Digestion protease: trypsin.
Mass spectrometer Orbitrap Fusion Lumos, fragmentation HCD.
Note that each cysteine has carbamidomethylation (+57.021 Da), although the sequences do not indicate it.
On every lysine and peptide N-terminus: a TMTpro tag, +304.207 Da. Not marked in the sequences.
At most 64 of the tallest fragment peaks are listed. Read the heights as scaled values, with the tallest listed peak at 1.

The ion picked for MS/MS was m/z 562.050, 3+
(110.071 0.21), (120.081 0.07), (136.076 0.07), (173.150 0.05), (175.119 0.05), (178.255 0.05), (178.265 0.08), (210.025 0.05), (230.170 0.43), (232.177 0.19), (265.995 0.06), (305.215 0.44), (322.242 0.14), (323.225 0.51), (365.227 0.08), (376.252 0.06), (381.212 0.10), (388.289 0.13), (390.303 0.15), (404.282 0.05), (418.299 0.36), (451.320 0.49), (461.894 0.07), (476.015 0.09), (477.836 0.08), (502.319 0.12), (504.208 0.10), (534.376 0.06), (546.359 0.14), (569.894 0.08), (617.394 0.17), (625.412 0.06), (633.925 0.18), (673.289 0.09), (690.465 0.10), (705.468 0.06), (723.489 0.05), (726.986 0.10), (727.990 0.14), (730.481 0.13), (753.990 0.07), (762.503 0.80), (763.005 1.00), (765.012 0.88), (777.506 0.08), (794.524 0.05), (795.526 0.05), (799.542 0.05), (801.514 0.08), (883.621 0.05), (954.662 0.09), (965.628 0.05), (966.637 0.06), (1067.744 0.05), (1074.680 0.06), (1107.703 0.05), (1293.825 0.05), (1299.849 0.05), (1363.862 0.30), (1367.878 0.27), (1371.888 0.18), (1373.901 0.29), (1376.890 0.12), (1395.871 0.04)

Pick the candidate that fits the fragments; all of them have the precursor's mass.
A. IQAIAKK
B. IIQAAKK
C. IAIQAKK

Answer: A
b and y ions that find a matching peak: 13 for A, 8 for B and 8 for C.

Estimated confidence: secure
Peak assignments: tag ion at 305.215, a1 at 390.303, b1 at 418.299, y1 at 451.320, y3^2 at 477.836, y4^2 at 534.376, b2 at 546.359, y5^2 at 569.894, b3 at 617.394, y6-NH3^2 at 625.412, y6^2 at 633.925, b4 at 730.481, b5 at 801.514, y2 at 883.621, y3 at 954.662, y4 at 1067.744